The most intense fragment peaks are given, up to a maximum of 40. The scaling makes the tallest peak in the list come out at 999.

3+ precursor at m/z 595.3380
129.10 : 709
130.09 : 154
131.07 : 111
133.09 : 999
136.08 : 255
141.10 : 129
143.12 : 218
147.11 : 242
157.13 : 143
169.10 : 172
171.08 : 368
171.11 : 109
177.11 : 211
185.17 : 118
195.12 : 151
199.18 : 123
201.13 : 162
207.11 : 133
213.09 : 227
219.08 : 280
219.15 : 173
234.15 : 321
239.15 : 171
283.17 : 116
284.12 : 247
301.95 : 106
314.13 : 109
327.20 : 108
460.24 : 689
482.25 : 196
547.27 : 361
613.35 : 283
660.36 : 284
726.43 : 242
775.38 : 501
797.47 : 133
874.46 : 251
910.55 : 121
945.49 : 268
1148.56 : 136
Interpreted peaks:
  147.11 y1
  234.15 y2
  460.24 y4
  547.27 y5
  660.36 y6
  775.38 y7
  874.46 y8
  945.49 y9
  613.35 b5
  726.43 b6
  910.55 b8
  129.10 y1-H2O
  130.09 y1-NH3
  482.25 b4-H2O
  207.11 a2
  143.12 int AV-CO
  171.11 int AV
  201.13 int LS
  314.13 int SPE
  136.08 imm(Y)
Top candidate: AYKHILIAVDLSPESK, firm
Chemical formula: C82H134N20O24 | Calculated mass: 1782.9880 Da | Precursor mass error: +2.3 ppm | Matched intensity: 57% | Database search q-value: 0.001 | Residues the ladder does not order: A1-I5, P13-E14

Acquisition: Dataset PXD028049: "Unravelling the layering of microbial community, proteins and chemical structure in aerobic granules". Sample conditions: organism: microbial community (aerobic granular sludge); extract: cation exchange resin layer extraction, protein. The enzyme used for digestion was trypsin. The instrument was Q Exactive HF.